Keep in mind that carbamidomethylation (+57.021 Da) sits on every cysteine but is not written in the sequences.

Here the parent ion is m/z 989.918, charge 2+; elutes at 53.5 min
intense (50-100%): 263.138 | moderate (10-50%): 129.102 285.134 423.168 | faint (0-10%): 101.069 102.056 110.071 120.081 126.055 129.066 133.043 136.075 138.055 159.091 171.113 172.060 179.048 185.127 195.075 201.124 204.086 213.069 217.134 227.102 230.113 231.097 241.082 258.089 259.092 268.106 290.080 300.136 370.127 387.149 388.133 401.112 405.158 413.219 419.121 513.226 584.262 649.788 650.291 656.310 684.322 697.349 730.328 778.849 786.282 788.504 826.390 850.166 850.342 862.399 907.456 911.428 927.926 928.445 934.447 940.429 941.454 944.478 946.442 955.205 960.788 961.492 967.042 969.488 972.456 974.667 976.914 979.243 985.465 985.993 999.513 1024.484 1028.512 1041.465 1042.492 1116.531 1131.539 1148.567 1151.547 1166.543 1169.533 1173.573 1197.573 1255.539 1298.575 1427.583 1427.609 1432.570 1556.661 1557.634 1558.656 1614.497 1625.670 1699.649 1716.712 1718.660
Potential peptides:
1) FHPMAIENTQEEECPF (very high)
Explained intensity: 68%
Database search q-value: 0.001
Protein: Trefoil factor 1 (Tff1, Q08423)
Protein positions: 72-87
Protein's organism: Mus musculus
Annotation: 101.069 imm Q | 102.056 imm E | 110.071 imm H | 120.081 imm F | 133.043 imm C(cam) | 185.127 internal AI | 230.113 internal TQ | 231.097 internal EE-CO | 241.082 internal EE-H2O | 258.089 internal CP | 259.092 internal EE | 263.138 y2 | 285.134 b2 | 290.080 internal EC | 300.136 internal PMA | 387.149 internal QEE | 388.133 internal EEE | 401.112 internal EEC-H2O | 405.158 y3-H2O | 413.219 internal PMAI | 419.121 internal EEC | 423.168 y3 | 513.226 b4 | 584.262 b5 | 649.788 b11(2+) | 697.349 b6 | 826.390 b7 | 850.342 b14-NH3(2+) | 940.429 b8 | 1041.465 b9 | 1169.533 b10 | 1298.575 b11 | 1427.609 b12 | 1556.661 b13 | 1699.649 b14-NH3 | 1716.712 b14

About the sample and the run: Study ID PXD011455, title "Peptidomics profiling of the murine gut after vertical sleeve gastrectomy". The biological material was derived from Mus musculus. Sample details: extract: 80% acetonitrile supernatant, HLB solid phase extraction, reduced and alkylated peptides. Digestion protocol: none (no protease). Tandem mass spectra were obtained on Q Exactive.